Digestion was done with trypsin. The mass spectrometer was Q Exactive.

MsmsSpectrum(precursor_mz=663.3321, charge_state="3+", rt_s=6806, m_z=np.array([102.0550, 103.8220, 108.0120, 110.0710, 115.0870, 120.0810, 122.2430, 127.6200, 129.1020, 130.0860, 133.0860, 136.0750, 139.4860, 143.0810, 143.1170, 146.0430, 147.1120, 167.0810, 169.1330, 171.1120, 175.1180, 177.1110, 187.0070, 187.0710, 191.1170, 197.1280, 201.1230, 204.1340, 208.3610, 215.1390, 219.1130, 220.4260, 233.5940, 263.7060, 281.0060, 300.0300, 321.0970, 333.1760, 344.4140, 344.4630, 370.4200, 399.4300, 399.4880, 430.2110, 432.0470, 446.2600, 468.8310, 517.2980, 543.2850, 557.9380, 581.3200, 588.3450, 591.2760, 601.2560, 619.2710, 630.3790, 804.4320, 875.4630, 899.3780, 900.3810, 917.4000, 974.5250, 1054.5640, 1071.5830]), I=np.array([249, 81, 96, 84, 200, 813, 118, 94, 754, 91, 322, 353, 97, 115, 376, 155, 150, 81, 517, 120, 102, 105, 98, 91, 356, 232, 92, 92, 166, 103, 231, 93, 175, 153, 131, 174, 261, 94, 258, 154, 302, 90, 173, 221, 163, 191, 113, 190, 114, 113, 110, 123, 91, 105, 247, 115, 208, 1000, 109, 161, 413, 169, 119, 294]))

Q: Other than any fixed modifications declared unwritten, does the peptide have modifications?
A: No modifications to list.

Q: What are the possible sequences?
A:
1. FAGDDLPSNPVACALAIADK [0.99]

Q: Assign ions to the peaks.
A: 120.08 immonium F, 129.10 y1-H2O, 130.09 y1-NH3, 147.11 y1, 191.12 a2, 219.11 b2, 333.18 y3, 446.26 y4, 517.30 y5, 591.28 a6, 601.26 b6-H2O, 619.27 b6, 630.38 y6, 804.43 y8, 875.46 y9, 899.38 b9-H2O, 900.38 b9-NH3, 917.40 b9, 974.53 y10, 1054.56 y11-NH3, 1071.58 y11

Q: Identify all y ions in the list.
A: y1, y3, y4, y5, y6, y8, y9, y10 and y11.

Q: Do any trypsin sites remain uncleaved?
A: Missed cleavages: none.

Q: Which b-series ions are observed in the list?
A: b2, b6 and b9.

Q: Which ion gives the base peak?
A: The m/z 875.4630 peak is y9, meaning the last 9 residues (ACALAIADK), charge 1+.